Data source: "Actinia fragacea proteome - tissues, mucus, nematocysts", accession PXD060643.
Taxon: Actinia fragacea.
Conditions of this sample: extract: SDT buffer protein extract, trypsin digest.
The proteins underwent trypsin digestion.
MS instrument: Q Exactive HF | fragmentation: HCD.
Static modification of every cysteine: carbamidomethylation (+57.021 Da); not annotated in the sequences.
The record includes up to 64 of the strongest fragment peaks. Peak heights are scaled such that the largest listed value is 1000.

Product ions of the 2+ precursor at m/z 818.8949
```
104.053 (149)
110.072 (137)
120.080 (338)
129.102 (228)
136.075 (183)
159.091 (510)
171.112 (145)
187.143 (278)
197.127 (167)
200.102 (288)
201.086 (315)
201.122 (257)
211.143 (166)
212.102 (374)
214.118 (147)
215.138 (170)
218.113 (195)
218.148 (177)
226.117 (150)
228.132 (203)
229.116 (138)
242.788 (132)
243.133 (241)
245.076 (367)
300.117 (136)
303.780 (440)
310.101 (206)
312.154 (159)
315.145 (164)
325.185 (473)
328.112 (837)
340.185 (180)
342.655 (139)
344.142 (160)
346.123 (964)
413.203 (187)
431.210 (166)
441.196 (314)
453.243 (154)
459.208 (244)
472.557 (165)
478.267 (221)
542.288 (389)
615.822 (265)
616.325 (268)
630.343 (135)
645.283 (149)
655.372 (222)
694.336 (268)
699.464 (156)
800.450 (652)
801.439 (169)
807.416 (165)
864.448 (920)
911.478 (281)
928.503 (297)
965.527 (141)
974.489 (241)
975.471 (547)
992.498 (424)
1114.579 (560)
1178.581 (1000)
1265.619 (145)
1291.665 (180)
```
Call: EDTLWQGLTDM(ox)LAK
Confidence: 99%
Formula: C71H113N17O25S
Theoretical neutral mass: 1635.7814 Da
Precursor error: -3.8 ppm
Explained intensity: 59%
Peptide ends: one end was not made by the enzyme
Order not shown by the fragments: E1-D2, T9-D10, M11-L12, A13-K14
Annotation:
mz,ion
218.15,y2
478.27,y4
694.34,y6
807.42,y7
864.45,y8
992.50,y9
1178.58,y10
1291.67,y11
245.08,b2
346.12,b3
459.21,b4
645.28,b5
129.10,y1-H2O
201.12,y2-NH3
630.34,y6-CH4SO
800.45,y8-CH4SO
928.50,y9-CH4SO
974.49,y9-H2O
975.47,y9-NH3
1114.58,y10-CH4SO
328.11,b3-H2O
441.20,b4-H2O
431.21,a4
171.11,int. GL
187.14,int. TL-CO
197.13,int. TL-H2O
215.14,int. TL
315.15,int. WQ
104.05,immonium M
159.09,immonium W